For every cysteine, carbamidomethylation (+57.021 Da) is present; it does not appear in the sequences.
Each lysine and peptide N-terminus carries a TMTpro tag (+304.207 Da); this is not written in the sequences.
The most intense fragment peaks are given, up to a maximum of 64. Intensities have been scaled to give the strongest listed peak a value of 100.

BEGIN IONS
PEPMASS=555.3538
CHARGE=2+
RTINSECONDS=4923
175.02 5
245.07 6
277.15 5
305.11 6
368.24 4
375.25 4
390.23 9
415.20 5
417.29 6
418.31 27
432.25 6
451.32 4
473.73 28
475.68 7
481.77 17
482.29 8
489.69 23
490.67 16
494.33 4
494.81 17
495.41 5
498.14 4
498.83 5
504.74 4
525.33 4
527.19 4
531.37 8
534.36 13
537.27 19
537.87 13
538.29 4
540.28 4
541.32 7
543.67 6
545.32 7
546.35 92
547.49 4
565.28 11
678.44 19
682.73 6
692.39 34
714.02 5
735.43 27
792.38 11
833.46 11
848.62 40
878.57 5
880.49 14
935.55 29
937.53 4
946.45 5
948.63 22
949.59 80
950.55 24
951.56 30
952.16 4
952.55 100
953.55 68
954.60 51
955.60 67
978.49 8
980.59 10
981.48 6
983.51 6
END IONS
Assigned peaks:
175.02	y1
375.25	y3
432.25	y4
545.32	y5
692.39	y6
418.31	b1
565.28	b2
678.44	b3
735.43	b4
848.62	b5
935.55	b6
245.07	y2-17
415.20	y4-17
390.23	a1
537.27	a2
546.35	precursor-18^2+
Interpretation: IFLGLSR (prob. 99%)
Theoretical neutral mass: 1108.6929 Da; Mass error: +0.1 ppm; Matched intensity: 31%; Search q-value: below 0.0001; Precursor neutral mass: 1108.693 Da; Order taken from the database: none

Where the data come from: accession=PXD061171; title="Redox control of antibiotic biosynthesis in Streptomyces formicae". Material from Streptomyces formicae was analysed. Recorded for this sample: material: whole-cell biomass; medium: SFM agar; time: 5 days growth. Proteolysis was carried out with trypsin. Peptides were fragmented with CID and the spectra were recorded on Orbitrap Eclipse. Fragment masses are of low resolution, good to about 0.5 m/z.